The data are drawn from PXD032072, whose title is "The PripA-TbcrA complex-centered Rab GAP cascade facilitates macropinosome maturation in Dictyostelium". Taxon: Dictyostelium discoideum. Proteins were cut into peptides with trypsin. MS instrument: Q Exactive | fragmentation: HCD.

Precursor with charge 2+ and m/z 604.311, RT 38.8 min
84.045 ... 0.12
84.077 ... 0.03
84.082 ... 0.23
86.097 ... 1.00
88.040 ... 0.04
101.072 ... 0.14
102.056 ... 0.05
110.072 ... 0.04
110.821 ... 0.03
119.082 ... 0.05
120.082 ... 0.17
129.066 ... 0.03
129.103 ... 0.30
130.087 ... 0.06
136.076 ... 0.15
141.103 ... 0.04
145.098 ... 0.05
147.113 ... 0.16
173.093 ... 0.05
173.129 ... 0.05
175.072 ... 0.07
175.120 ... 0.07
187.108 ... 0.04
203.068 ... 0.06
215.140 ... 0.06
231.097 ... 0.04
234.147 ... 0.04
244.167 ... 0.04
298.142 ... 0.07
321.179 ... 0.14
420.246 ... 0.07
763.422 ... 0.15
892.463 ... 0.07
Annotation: {"147.113": "y1", "234.147": "y2", "321.179": "y3", "420.246": "y4", "763.422": "y7", "892.463": "y8", "203.068": "b2", "129.103": "y1-H2O", "130.087": "y1-NH3", "298.142": "b3-H2O", "88.040": "a1", "175.072": "a2", "187.108": "VS internal", "231.097": "ET internal", "84.045": "Imm-E-H2O", "84.082": "Imm-K-NH3", "86.097": "Imm-L/I", "102.056": "Imm-E"}
Call: DSLETEIVSSK, very high
Chemical formula: C50H86N12O22
Monoisotopic mass: 1206.5980 Da
Share of listed intensity explained: 73%
Bonds covered: 7 of 10
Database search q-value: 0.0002
From protein: Adenylyl cyclase-associated protein (cap, P54654)
Location: 411-421
Measured neutral mass: 1206.607 Da
Order not shown by the fragments: D1-S2, T5-I7